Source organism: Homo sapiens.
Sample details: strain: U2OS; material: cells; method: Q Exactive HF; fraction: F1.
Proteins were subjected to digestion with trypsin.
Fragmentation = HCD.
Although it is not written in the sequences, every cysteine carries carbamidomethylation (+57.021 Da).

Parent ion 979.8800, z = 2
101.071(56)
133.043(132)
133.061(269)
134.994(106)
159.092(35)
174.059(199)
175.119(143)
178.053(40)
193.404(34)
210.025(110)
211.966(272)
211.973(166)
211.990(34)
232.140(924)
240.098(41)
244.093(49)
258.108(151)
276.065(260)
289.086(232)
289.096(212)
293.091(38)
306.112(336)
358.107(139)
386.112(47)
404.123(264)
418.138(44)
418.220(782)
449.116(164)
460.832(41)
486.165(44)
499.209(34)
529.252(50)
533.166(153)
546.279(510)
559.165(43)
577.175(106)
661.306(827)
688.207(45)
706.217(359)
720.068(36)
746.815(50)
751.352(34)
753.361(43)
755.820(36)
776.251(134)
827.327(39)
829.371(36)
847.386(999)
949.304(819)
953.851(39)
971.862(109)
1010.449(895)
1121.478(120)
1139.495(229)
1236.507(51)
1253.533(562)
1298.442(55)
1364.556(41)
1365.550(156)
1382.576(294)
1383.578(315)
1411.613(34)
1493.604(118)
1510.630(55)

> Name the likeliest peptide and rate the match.
[Acetyl]-MDCQENEYWDQWGR [99%]

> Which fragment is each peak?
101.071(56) immonium Q
133.043(132) immonium C(cam)
133.061(269) ?
134.994(106) ?
159.092(35) immonium W
174.059(199) b1
175.119(143) y1
178.053(40) ?
193.404(34) ?
210.025(110) ?
211.966(272) ?
211.973(166) ?
211.990(34) ?
232.140(924) y2
240.098(41) int(QE-H2O)
244.093(49) int(EN)
258.108(151) int(QE)
276.065(260) int(DC)
289.086(232) b2
289.096(212) int(CQ)
293.091(38) ?
306.112(336) ?
358.107(139) ?
386.112(47) ?
404.123(264) int(DCQ)
418.138(44) int(CQE)
418.220(782) y3
449.116(164) b3
460.832(41) ?
486.165(44) ?
499.209(34) ?
529.252(50) y4-NH3
533.166(153) int(DCQE)
546.279(510) y4
559.165(43) b4-H2O
577.175(106) b4
661.306(827) y5
688.207(45) b5-H2O
706.217(359) b5
720.068(36) ?
746.815(50) y11-H2O++
751.352(34) ?
753.361(43) ?
755.820(36) y11++
776.251(134) ?
827.327(39) y12-NH3++
829.371(36) y6-H2O
847.386(999) y6
949.304(819) b7
953.851(39) ?
971.862(109) ?
1010.449(895) y7
1121.478(120) y8-H2O
1139.495(229) y8
1236.507(51) y9-NH3
1253.533(562) y9
1298.442(55) b9
1364.556(41) y10-H2O
1365.550(156) y10-NH3
1382.576(294) y10
1383.578(315) y10 M+1
1411.613(34) ?
1493.604(118) y11-NH3
1510.630(55) y11

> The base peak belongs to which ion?
The ion observed at m/z 847.386 is y6. It represents the last 6 residues (WDQWGR), charge 1+.

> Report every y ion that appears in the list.
y1, y2, y3, y4, y5, y6, y7, y8, y9, y10 and y11.

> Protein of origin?
Tumor necrosis factor receptor superfamily member 27 (EDA2R, Q9HAV5), residues 1 to 14.

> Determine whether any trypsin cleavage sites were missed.
None present.